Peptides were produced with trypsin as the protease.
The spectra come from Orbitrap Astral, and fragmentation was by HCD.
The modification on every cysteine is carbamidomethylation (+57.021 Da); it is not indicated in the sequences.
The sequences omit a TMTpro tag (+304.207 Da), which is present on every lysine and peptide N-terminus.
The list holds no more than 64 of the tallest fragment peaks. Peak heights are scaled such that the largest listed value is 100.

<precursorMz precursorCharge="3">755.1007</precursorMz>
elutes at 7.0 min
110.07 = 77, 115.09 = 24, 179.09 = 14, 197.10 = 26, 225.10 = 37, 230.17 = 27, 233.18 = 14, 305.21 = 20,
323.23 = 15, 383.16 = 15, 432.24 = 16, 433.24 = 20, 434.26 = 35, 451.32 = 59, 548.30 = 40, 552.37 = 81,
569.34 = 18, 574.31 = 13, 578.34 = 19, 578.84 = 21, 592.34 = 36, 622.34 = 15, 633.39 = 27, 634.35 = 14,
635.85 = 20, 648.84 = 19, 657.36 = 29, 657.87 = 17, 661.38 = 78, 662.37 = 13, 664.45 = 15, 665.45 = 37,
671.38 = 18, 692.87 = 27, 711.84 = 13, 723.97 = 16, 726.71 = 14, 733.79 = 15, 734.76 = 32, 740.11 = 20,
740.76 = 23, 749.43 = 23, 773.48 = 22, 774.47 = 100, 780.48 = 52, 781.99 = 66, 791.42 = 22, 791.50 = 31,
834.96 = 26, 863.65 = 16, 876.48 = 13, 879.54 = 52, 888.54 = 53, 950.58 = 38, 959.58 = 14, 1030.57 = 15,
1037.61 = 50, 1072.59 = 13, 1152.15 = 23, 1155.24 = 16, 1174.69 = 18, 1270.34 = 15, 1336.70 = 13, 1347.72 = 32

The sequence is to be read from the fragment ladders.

The precursor ion at m/z 755.1007 carries charge 3+, so its neutral mass is 2262.280 Da.

y series, read from the C-terminus, beginning at water plus a proton (19.018):
y1 451.32: +432.30 = K(+304.21)
y2 552.37: +101.05 = T
y3 665.45: +113.08 = L/I
y4 780.48: +115.03 = D
y5 879.54: +99.06 = V
y6 950.58: +71.04 = A
y7 1037.61: +87.03 = S
Interval from the last y ion to the full peptide (MH+): 1225.68 = residues left unassigned

The b series goes from the N-terminus, and its starting value is a proton (1.007):
b1 434.26: +433.25 = E with the terminal +304.21
b2 548.30: +114.04 = N
b3 661.38: +113.08 = L/I
b4 774.47: +113.09 = L/I

Given the precursor mass, the b ion at 774.47 and the y ion at 1037.61 break bonds that are 452.21 apart: residues left unassigned

Combined: ENLL[452.21]SAVDLTK. These steps give only the mass of each gap. L is written for L/I.

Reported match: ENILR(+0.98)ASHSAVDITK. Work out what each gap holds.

Gap 452.21 -> R(+0.98)ASH (452.213)
Calculated mass 2262.283 Da; observed 2262.280 Da.

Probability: 0.90
Marked peaks: imm H at 110.07, internal SH-CO at 197.10, internal SH at 225.10, intact tag at 305.21, internal ASHS at 383.16, b1 at 434.26, y1 at 451.32, b2 at 548.30, y2 at 552.37, a3 at 633.39, b9-NH3++ at 648.84, b9++ at 657.36, y10-H2O++ at 657.87, b3 at 661.38, y3 at 665.45, b10++ at 692.87, p-NH3+++ at 749.43, b4 at 774.47, y4 at 780.48, b12-NH3++ at 791.42, y5 at 879.54, y6 at 950.58, y7 at 1037.61, b7-NH3 at 1072.59